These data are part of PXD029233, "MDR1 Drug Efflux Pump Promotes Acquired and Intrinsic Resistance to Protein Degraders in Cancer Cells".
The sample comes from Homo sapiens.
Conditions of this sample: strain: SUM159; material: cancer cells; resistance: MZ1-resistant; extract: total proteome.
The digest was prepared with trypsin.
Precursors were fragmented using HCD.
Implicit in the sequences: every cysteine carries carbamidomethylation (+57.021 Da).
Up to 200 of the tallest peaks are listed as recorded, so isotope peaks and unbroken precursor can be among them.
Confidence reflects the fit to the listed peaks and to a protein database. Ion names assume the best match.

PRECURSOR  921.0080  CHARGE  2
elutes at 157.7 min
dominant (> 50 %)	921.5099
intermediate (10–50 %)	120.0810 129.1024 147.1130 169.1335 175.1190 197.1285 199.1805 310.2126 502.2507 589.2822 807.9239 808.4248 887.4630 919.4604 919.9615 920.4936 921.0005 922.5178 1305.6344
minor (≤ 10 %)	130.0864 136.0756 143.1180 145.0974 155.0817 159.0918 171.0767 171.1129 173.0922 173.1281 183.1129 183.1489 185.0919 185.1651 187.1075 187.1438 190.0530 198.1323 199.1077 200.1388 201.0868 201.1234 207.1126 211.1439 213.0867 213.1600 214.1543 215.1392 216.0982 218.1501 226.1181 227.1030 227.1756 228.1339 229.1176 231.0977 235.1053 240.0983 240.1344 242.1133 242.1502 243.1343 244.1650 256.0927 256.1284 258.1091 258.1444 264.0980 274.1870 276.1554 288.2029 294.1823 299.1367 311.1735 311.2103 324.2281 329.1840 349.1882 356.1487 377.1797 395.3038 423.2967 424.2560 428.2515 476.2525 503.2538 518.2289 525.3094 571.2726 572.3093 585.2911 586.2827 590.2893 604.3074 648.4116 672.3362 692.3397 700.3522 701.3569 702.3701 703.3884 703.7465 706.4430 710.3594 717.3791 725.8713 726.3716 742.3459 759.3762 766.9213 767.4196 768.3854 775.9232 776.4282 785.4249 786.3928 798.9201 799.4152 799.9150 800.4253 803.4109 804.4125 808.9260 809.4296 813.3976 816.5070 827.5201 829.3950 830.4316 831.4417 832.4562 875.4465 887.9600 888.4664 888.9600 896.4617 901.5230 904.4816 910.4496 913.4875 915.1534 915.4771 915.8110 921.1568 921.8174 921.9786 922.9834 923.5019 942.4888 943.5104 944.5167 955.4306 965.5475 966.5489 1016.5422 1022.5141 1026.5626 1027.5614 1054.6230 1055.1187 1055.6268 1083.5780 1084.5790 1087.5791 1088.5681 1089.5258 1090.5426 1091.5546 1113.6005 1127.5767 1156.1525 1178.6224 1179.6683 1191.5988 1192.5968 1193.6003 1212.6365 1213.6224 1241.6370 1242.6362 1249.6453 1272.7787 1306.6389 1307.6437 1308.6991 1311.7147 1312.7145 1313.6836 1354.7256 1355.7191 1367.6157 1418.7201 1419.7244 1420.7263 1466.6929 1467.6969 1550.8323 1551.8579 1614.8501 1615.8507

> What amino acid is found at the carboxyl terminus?
Residue: lysine (K).

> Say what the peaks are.
147.11 is y1 | 276.16 is y2 | 502.25 is y4 | 589.28 is y5 | 702.37 is y6 | 830.43 is y7 | 943.51 is y8 | 1090.54 is y9 | 1191.60 is y10 | 1305.63 is y11 | 1418.72 is y12 | 1614.85 is y14 | 807.92 is y14++ | 227.18 is b2 | 324.23 is b3 | 423.30 is b4 | 129.10 is y1-H2O | 130.09 is y1-NH3 | 258.14 is y2-H2O | 571.27 is y5-H2O | 813.40 is y7-NH3 | 1241.64 is y11-CH4SO | 1354.73 is y12-CH4SO | 701.36 is y12-NH3++ | 775.92 is y14-CH4SO++ | 798.92 is y14-H2O++ | 799.42 is y14-NH3++ | 199.18 is a2 | 395.30 is a4 | 310.21 is internal LPV | 311.17 is internal INT-H2O | 329.18 is internal INT | 424.26 is internal PVIN | 428.25 is internal VINT | 672.34 is internal PVINTM[Oxidation] | 503.25 is y4 isotope | 590.29 is y5 isotope | 776.43 is y14-CH4SO++ isotope | 799.92 is y14-NH3++ isotope | 808.42 is y14++ isotope | 808.93 is y14++ 2nd isotope | 809.43 is y14++ 3rd isotope | 831.44 is y7 isotope | 944.52 is y8 isotope | 1091.55 is y9 isotope | 1192.60 is y10 isotope | 1193.60 is y10 2nd isotope | 1242.64 is y11-CH4SO isotope | 1306.64 is y11 isotope | 1307.64 is y11 2nd isotope | 1355.72 is y12-CH4SO isotope | 1419.72 is y12 isotope | 1420.73 is y12 2nd isotope | 1615.85 is y14 isotope

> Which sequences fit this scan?
LLPVINTM[Oxidation]LQLSPEEK
Confidence: 0.99

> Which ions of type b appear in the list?
b2, b3 and b4.

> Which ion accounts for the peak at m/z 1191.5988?
The ion y10 gives the peak at m/z 1191.5988; it corresponds to the last 10 residues (TMLQLSPEEK), charge 1+.

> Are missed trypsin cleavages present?
None were missed.